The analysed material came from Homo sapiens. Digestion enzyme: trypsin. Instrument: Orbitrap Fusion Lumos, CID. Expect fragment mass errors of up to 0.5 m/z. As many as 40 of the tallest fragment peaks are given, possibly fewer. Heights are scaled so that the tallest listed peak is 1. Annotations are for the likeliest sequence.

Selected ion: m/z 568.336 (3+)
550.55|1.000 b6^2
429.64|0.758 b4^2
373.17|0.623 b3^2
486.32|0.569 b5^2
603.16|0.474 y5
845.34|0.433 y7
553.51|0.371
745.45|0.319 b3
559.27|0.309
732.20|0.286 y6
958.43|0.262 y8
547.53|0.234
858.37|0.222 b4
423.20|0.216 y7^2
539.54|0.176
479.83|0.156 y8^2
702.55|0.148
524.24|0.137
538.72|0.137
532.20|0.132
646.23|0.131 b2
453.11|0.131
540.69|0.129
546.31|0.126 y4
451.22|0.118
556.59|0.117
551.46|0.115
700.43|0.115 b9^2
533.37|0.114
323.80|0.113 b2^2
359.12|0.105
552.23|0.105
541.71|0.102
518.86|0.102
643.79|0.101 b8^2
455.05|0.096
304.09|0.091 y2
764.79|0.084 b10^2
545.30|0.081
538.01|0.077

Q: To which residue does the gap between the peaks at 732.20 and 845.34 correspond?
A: Peak-to-peak difference 113.14; matches leucine or isoleucine (L/I), residue mass 113.08.

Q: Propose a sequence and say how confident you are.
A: (tmtpro)-K(succ)LVILEGELER 0.90

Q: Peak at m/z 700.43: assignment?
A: The identity of the m/z 700.43 peak is b9^2: the first 9 residues (KLVILEGEL), charge 2+.

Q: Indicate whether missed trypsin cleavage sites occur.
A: Missed cleavages: none.

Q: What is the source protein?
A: Tropomyosin beta chain (TPM2, P07951), residues 168 to 178 (not unique: other genes encoding it, 1).